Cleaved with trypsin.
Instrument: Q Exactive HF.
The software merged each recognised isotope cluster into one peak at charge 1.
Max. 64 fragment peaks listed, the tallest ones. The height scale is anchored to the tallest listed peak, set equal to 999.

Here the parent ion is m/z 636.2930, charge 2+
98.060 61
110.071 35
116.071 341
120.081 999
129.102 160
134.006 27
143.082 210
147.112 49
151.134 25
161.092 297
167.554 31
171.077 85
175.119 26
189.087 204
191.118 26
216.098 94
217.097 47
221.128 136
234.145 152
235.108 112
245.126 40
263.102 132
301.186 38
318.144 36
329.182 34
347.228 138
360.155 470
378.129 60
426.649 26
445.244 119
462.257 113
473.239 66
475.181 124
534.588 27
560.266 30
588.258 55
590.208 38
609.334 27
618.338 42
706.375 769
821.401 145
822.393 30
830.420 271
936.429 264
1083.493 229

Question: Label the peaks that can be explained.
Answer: 120.081 imm F, 706.375 y6, 360.155 internal DPF, 161.092 a2, 936.429 y8, 1083.493 y9, 189.087 b2, 129.102 y1-18, 234.145 y2, 821.401 y7, 347.228 y3, 263.102 internal FD, 475.181 internal FDDP, 462.257 y4, 235.108 internal FD-28, 171.077 b2-18, 473.239 internal PFDI, 378.129 internal FDD, 147.112 y1, 245.126 internal PF, 318.144 b3-18, 560.266 internal PFDIS

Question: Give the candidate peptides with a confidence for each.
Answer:
  STFDDPFDISK (secure, 99%)

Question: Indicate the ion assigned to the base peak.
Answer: m/z 120.081: imm F, the immonium ion of phenylalanine.

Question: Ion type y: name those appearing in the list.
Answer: y1, y2, y3, y4, y6, y7, y8 and y9.

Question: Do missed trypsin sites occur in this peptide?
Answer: None.